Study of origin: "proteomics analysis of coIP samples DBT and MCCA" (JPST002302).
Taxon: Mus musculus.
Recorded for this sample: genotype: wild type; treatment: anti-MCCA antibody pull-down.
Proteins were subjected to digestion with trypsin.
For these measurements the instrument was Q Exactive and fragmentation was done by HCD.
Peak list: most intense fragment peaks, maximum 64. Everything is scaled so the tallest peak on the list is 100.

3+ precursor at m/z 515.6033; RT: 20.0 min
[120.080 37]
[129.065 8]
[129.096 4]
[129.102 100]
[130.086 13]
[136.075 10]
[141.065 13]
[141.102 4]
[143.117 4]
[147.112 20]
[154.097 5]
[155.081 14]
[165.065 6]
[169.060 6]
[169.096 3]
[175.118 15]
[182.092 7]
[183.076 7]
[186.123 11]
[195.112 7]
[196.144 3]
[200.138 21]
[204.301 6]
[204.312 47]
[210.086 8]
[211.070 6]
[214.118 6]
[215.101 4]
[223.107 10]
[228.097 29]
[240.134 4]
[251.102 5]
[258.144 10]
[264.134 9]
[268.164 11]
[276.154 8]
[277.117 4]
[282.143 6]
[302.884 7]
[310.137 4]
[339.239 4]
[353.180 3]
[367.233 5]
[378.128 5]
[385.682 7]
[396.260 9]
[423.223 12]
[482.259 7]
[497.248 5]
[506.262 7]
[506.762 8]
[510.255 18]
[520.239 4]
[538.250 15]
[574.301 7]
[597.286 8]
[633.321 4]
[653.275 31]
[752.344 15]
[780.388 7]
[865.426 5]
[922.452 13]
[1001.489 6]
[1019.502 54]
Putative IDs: {"(ac)-ANVAKPGLVDDFEK": "near certain"}
Modified residues: acetylation on the N-terminus
Elemental formula: C69H109N17O23
Mass error: -0.1 ppm
Backbone bonds with an ion: 11 of 13
Observed mass: 1543.788 Da
Residues the ladder does not order: A1-N2, V3-A4
Peaks accounted for:
  129.102 y(1)-H2O
  1019.502 y(9)
  120.080 imm. F
  653.275 y(5)
  228.097 b(2)
  200.138 int AK
  147.112 y(1)
  510.255 y(9) 2+
  752.344 y(6)
  538.250 y(4)
  155.081 int PG
  130.086 y(1)-NH3
  922.452 y(8)
  423.223 y(3)
  268.164 int PGL
  186.123 int NV-CO
  258.144 y(2)-H2O
  396.260 int VAKP
  210.086 b(2)-H2O
  597.286 int PGLVDD
  276.154 y(2)
  574.301 y(10) 2+
  482.259 int PGLVD
  211.070 b(2)-NH3
  1001.489 y(9)-H2O
  214.118 int NV
  865.426 y(7)
  367.233 int PGLV
  378.128 int DDF
  310.137 b(3)-NH3
  520.239 y(4)-H2O
  277.117 int FE
  215.101 int VD